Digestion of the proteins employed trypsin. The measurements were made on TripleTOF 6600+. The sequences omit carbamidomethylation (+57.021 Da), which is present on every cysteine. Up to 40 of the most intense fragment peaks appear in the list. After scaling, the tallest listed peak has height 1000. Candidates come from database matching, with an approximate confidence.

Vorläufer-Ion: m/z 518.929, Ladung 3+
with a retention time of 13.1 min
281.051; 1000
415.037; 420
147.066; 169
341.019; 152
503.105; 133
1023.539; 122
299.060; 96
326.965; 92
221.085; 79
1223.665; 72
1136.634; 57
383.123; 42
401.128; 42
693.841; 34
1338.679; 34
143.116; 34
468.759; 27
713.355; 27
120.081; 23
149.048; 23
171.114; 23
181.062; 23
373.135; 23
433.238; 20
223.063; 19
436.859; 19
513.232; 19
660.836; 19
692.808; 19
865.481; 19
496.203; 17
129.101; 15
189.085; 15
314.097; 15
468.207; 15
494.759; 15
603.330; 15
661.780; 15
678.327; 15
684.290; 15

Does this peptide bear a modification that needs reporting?
No modifications to list.

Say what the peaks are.
865.481 y8, 433.238 y8++, 468.759 y9++ +A, 1023.539 y10 +S, 1136.634 y11 +L, 1223.665 y12 +S, 1338.679 y13 +D, 713.355 y14++ +S, 129.101 y1-H2O, 603.330 y12-H2O++, 660.836 y13-H2O++, 314.097 b3-H2O, 401.128 b4-H2O, 189.085 a2, 120.081 imm F

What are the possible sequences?
ESDSLSAGDKATVFK
Conf.: confident

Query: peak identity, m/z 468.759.
m/z 468.759 is identified as y9++, representing the last 9 residues (AGDKATVFK), charge 2+.